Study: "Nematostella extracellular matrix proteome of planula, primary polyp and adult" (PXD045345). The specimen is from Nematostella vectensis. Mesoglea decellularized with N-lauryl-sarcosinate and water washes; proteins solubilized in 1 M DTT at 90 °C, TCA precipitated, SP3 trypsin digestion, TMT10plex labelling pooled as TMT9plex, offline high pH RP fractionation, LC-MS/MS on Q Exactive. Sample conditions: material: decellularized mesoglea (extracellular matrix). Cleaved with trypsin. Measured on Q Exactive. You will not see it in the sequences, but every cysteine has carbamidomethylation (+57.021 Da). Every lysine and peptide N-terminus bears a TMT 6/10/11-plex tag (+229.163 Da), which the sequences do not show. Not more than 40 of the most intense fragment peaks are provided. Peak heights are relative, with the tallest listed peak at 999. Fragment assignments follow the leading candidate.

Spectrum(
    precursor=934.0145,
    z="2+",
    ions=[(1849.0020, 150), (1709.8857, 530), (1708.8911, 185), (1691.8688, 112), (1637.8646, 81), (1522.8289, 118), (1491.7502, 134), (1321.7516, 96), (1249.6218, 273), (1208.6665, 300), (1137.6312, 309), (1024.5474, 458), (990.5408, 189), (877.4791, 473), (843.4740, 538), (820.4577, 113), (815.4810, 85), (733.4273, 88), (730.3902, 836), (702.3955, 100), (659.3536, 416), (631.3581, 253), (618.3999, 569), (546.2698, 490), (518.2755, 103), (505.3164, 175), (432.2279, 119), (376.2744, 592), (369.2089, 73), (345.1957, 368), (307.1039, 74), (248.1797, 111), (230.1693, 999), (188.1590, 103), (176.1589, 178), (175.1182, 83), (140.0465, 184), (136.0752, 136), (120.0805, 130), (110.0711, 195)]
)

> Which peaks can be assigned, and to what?
120.0805  immonium F
230.1693  tag ion
345.1957  b1
376.2744  y1
432.2279  b2
505.3164  y2
518.2755  a3
546.2698  b3
618.3999  y3
631.3581  a4
659.3536  b4
702.3955  a5
730.3902  b5
733.4273  y4
815.4810  a6
820.4577  y5
843.4740  b6
877.4791  y6
990.5408  b7
1024.5474  y7
1137.6312  y8
1208.6665  y9
1249.6218  b10
1321.7516  y10
1491.7502  b12
1522.8289  y12

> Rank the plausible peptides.
DSNLALFGSDLEK [very strong, 99%]

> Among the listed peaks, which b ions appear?
b1, b2, b3, b4, b5, b6, b7, b10 and b12.

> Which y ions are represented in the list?
y1, y2, y3, y4, y5, y6, y7, y8, y9, y10 and y12.